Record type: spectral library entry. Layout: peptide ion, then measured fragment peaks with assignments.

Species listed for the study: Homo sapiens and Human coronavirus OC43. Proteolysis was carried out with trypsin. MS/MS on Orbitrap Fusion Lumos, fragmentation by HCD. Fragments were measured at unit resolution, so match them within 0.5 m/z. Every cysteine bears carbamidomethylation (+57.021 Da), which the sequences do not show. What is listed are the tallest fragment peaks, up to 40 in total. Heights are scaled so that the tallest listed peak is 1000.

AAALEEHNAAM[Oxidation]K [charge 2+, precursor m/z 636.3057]
m=115.1;h=242 a(2)
m=129.1;h=236 y(1)-H2O
m=130.1;h=118
m=143.1;h=536 b(2)
m=147.2;h=198 y(1)
m=157.1;h=150
m=169.2;h=193
m=185.2;h=112
m=214.2;h=1000 b(3)
m=230.3;h=128
m=294.2;h=249 y(2)
m=299.3;h=211 a(4)
m=327.2;h=153 b(4)
m=343.2;h=138
m=486.3;h=138
m=497.8;h=188
m=529.8;h=347 y(9)²⁺
m=533.2;h=301
m=550.3;h=189 y(5)
m=565.4;h=442 y(10)²⁺
m=568.9;h=159
m=572.3;h=187
m=600.9;h=215 y(11)²⁺
m=604.5;h=662
m=623.3;h=225
m=627.5;h=110 precursor-H2O²⁺
m=687.4;h=303 y(6)
m=752.4;h=190
m=765.4;h=112
m=816.6;h=341 y(7)
m=836.5;h=166 b(8)
m=881.5;h=537
m=907.5;h=216 b(9)
m=927.5;h=114 y(8)-H2O
m=945.6;h=544 y(8)
m=978.6;h=267 b(10)
m=994.6;h=179
m=1058.5;h=195 y(9)
m=1065.8;h=173
m=1129.6;h=152 y(10)
Assignment confidence: confident, 99%